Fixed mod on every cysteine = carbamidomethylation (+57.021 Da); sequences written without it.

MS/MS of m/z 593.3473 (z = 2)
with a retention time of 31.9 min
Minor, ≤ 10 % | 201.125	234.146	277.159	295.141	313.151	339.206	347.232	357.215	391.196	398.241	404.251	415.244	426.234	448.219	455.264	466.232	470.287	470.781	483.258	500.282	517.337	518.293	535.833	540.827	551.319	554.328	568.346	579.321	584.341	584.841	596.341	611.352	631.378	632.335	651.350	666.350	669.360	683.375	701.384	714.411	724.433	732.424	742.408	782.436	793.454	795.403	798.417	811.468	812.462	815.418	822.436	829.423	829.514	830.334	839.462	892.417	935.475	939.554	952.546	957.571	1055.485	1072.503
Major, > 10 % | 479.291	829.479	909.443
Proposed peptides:
#1 DLKPTNIGISK, 0.99
Mods: none
Calculated monoisotopic mass: 1184.6765 Da
Error: +3.0 ppm
Cleavages seen: 9 of 10
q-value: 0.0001
Neutral mass: 1184.680 Da
Fragment ions: y8 = 829.479, y9++ = 479.291, internal-PTNIGI = 596.341, y4 = 404.251, y7 = 732.424, y9 = 957.571, internal-PTNIG = 483.258, b8 = 839.462, y8-H2O = 811.468, y6 = 631.378, y5 = 517.337, y8-NH3 = 812.462, precursor-NH3++ = 584.841, y10++ = 535.833, internal-PTNI = 426.234, internal-PTN = 313.151, b6 = 669.360, internal-NIGI = 398.241, y8++ = 415.244, b9 = 952.546, y2 = 234.146, y9-NH3++ = 470.781, precursor-H2O++ = 584.341, internal-PTN-H2O = 295.141, b7 = 782.436, y3 = 347.232, b3 = 357.215, b6-H2O = 651.350, y9-H2O++ = 470.287, y9-H2O = 939.554, b3-H2O = 339.206, b8-NH3 = 822.436, a2 = 201.125, y7-H2O = 714.411

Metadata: The biological source of the sample is Adineta vaga. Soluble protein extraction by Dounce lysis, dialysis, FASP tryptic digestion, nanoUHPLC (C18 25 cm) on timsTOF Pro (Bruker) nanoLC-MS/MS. Sample details: material: whole animal soluble protein extract. Peptides were generated by digestion with trypsin. What were the spectra measured on? timsTOF Pro.